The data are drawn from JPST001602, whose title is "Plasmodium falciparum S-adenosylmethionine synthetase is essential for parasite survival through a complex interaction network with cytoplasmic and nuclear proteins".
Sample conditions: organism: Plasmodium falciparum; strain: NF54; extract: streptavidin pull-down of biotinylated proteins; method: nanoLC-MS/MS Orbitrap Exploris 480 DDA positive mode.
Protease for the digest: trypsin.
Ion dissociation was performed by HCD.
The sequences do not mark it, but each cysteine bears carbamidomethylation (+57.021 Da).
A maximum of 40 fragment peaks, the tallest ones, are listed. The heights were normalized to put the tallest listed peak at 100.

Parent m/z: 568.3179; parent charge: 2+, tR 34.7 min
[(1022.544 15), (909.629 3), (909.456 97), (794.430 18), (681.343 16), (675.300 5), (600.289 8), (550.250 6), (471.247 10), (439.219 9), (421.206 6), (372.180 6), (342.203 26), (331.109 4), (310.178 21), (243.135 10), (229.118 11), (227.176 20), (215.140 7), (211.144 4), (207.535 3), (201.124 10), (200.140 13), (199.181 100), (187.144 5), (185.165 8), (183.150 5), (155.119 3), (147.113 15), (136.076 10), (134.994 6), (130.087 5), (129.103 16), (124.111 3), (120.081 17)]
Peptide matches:
1. LIDLLEEYK [99%]
Explained intensity: 82%
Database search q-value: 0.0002
Measured neutral mass: 1134.621 Da
Annotated peaks: 147.113 -> y_1 | 310.178 -> y_2 | 439.219 -> y_3 | 681.343 -> y_5 | 794.430 -> y_6 | 909.456 -> y_7 | 1022.544 -> y_8 | 227.176 -> b_2 | 342.203 -> b_3 | 129.103 -> y_1-H2O | 130.087 -> y_1-NH3 | 421.206 -> y_3-H2O | 550.250 -> y_4-H2O | 199.181 -> a_2 | 201.124 -> int(ID-CO) | 215.140 -> int(LE-CO) | 229.118 -> int(ID) | 243.135 -> int(LE) | 471.247 -> int(DLLE) | 136.076 -> Imm-Y